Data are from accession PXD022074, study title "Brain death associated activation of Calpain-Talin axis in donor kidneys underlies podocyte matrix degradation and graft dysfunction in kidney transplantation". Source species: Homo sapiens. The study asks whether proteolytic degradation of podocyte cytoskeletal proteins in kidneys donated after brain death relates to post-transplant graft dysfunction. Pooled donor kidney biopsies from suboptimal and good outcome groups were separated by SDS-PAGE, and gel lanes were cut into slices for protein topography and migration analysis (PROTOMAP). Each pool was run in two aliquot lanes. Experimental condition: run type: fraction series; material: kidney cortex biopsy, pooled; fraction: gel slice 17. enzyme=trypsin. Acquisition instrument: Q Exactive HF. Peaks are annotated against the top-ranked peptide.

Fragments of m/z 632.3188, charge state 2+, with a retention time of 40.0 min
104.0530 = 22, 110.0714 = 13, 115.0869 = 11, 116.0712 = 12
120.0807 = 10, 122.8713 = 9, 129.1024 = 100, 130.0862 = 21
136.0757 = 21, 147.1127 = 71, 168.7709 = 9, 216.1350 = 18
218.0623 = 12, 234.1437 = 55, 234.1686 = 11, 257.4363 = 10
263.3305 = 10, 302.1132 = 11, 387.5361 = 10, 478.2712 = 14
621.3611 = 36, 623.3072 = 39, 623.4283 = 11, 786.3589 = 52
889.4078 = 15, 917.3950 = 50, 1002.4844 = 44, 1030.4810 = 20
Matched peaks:
147.1127 y1+ +K
234.1437 y2+ +S
478.2712 y4+ +ML
786.3589 b6+
917.3950 b7+ +M
1030.4810 b8+ +L
129.1024 y1-H2O+
130.0862 y1-NH3+
216.1350 y2-H2O+
889.4078 a7+
1002.4844 a8+
623.3072 prec-H2O++
104.0530 immonium M
Proposed peptide: [Acetyl]-LRDTEEMLSK
Confidence: 0.35
Lower-ranked matches: -
Measured neutral mass: 1262.623 Da